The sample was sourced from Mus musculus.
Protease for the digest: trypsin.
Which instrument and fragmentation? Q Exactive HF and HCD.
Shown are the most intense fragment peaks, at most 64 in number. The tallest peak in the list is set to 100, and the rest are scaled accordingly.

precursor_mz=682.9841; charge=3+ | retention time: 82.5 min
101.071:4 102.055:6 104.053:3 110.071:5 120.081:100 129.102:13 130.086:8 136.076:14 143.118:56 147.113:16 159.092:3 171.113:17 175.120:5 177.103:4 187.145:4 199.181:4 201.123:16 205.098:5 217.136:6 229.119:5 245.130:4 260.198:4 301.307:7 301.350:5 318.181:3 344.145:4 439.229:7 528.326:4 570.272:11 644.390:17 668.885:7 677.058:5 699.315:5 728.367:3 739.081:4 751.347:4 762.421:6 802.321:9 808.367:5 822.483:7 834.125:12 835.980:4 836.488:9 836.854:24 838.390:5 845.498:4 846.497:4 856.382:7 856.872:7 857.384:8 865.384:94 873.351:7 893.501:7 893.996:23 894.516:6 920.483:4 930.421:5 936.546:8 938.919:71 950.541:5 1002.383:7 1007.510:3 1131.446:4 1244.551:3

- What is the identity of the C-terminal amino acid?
  R, arginine.

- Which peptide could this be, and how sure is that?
  GLFGGNTRIEEACEMYTR 99%

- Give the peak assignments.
  immonium E: 102.055
immonium M: 104.053
immonium F: 120.081
immonium Y: 136.076
a2: 143.118
b2: 171.113
y1: 175.120
int(FG-28): 177.103
int(FG): 205.098
b3: 318.181
y3: 439.229
y4: 570.272
y5: 699.315
y12(2+): 751.347
y6: 802.321
y13(2+): 808.367
y15-18(2+): 856.382
y15-17(2+): 856.872
y15(2+): 865.384
y7: 873.351
y16(2+): 938.919
y9: 1131.446

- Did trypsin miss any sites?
  The missed-cleavage count is 1, with no cut after R8.

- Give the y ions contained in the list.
  y1, y3, y4, y5, y6, y7, y9, y12, y13, y15 and y16.